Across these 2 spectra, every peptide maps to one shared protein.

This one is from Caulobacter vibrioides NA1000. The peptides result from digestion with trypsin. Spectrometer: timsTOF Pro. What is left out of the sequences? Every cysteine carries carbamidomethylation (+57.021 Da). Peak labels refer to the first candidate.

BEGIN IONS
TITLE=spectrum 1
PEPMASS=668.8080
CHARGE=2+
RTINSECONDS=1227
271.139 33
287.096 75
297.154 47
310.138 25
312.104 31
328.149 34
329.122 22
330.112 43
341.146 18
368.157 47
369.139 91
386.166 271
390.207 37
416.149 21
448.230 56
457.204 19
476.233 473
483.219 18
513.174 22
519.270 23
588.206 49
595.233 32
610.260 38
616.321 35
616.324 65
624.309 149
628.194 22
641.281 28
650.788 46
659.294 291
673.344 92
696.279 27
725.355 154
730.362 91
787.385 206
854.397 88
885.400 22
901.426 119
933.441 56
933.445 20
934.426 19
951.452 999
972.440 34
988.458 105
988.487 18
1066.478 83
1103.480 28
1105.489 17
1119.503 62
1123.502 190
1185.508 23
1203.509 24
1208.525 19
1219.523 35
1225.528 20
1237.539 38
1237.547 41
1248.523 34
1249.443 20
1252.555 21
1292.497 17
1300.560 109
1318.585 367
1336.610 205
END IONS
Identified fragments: y3 +SQR 390.207, y5 +FS 624.309, y6 +T 725.355, y7 +E 854.397, y8 +P 951.452, y8^2 476.233, y9 +D 1066.478, y10 +G 1123.502, y11 +N 1237.547, b3 +VNG 271.139, b4 +D 386.166, b5 +P 483.219, y8-H2O 933.441, y8-NH3 934.426, y10-H2O 1105.489, y11-H2O 1219.523, b4-H2O 368.157, b4-NH3 369.139, b6-NH3 595.233, b7-NH3 696.279, prec 1336.610, int(NGD) 287.096, int(PET-H2O) 310.138, int(PET) 328.149
Best candidate: VNGDPETFSSQR, probability 99%
Another precursor seems to contribute: QSMSNGGGPACLR (2+), giving y3 448.230, y4 519.270, y5 616.324, y6 673.344, y7 730.362, y8 787.385, y9 901.426, y10 988.458, y11 1119.503

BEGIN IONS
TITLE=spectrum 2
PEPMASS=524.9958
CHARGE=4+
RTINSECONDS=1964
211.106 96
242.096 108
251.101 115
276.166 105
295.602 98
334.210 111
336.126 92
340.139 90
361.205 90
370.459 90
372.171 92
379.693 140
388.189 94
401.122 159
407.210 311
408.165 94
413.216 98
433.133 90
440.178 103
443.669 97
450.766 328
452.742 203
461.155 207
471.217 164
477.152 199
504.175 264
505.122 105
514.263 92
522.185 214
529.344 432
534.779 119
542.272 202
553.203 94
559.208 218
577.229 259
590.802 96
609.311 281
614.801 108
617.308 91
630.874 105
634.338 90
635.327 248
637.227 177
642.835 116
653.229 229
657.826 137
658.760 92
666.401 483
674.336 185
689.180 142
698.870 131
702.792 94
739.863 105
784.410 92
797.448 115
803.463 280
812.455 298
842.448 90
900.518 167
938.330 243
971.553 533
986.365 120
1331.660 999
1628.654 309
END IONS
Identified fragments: y4 529.344, y5 +H 666.401, y6 +H 803.463, y7 +P 900.518, y7^2 450.766, y8 +A 971.553, y10^2 +MD 609.311, y11 +N 1331.660, b5 522.185, b6 +M 653.229, y9-H2O^2 534.779, y11-NH3^2 657.826, b5-H2O 504.175
Best candidate: ASM(+15.99)DTMINMDAPHHLQLR, probability 95%

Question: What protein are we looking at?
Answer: Cytochrome P450 CypX (CCNA_00995, A0A0H3C733).

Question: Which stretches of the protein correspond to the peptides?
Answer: VNGDPETFSSQR (77-88), ASMDTMINMDAPHHLQLR (108-125).

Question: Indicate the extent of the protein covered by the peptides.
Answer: covered=30; length=444 residues; coverage=7%